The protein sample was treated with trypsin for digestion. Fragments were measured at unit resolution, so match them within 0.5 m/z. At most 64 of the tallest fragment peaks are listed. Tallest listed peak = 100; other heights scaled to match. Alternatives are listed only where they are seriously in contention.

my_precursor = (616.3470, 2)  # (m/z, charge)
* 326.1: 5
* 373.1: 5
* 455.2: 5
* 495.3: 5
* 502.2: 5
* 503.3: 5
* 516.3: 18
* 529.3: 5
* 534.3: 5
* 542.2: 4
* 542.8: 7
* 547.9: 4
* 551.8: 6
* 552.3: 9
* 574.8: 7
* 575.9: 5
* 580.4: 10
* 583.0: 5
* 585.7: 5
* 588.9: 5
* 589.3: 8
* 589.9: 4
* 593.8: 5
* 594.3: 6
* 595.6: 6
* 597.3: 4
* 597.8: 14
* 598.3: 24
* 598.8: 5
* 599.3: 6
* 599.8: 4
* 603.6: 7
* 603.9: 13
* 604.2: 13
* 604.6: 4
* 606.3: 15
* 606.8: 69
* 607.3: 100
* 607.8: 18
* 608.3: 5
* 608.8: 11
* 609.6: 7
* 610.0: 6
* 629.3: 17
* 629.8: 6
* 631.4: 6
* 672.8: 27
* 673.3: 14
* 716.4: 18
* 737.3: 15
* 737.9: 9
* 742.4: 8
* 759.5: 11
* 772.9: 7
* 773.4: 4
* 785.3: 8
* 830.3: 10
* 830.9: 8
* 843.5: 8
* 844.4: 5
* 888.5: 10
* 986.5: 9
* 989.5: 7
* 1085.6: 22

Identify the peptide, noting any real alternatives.
[Acetyl]-SLTEKDKAAVK - very strong, 99%

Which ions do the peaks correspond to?
326.1,b_3-H2O
455.2,b_4-H2O
495.3,y_9 2+
516.3,y_5
551.8,y_10 2+
607.3,prec-H2O 2+
631.4,y_6
716.4,b_6
742.4,y_7-NH3
759.5,y_7
844.4,b_7
888.5,y_8
986.5,b_9
989.5,y_9
1085.6,b_10

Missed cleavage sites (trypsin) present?
2, on the C-terminal side of K5 and K7.

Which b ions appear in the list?
b6, b7, b9 and b10.

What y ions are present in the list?
y5, y6, y7, y8, y9 and y10.